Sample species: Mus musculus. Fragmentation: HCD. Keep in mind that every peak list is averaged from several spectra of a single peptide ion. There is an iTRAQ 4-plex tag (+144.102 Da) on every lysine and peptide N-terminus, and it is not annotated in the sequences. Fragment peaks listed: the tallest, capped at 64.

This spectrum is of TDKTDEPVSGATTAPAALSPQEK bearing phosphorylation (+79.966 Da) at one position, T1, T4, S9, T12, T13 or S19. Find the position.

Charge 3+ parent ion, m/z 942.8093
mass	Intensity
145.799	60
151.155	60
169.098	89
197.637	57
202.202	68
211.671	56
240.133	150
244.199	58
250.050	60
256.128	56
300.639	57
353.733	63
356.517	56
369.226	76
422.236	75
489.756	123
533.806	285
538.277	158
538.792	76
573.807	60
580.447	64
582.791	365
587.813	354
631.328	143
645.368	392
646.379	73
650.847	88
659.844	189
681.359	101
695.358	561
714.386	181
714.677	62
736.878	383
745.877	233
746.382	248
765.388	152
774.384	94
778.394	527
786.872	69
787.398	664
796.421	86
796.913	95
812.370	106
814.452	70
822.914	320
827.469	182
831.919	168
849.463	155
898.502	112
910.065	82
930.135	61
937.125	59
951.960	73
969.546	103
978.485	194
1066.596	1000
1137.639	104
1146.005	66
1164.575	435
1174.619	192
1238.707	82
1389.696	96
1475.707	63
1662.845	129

S19 bears the modification, and the peptide is TDKTDEPVSGATTAPAALS[Phospho]PQEK. Fits S19, not T13: y9^2 at 582.791, b14^2 at 831.919 and y9 at 1164.575. The signal assigned to y9^2 at 582.791, b14^2 at 831.919 and y9 at 1164.575 is compatible with S19 and not with T12. Agreement with y9^2 at 582.791, b11^2 at 695.358 and y9 at 1164.575 is found for S19 but not for S9.

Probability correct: 99%
Peak identities:
mz,ion
169.098,internal-AP
240.133,internal-APA
489.756,b6^2
533.806,y9-98^2
538.277,b7^2
582.791,y9^2
587.813,b8^2
631.328,b9^2
645.368,y4
646.379,y4+i
650.847,b10-18^2
659.844,b10^2
695.358,b11^2
714.386,y5-98
736.878,b12-18^2
745.877,b12^2
746.382,y13-17^2
774.384,y14-18^2
787.398,b13-18^2
796.421,b13^2
796.913,b13^2+i
812.370,y5
822.914,b14-18^2
827.469,y6-98
831.919,b14^2
849.463,b5
898.502,y7-98
937.125,parent-17^3
969.546,y8-98
978.485,b6
1066.596,y9-98
1137.639,y10-98
1164.575,y9
1174.619,b8
1238.707,y11-98
1389.696,b11
1662.845,b14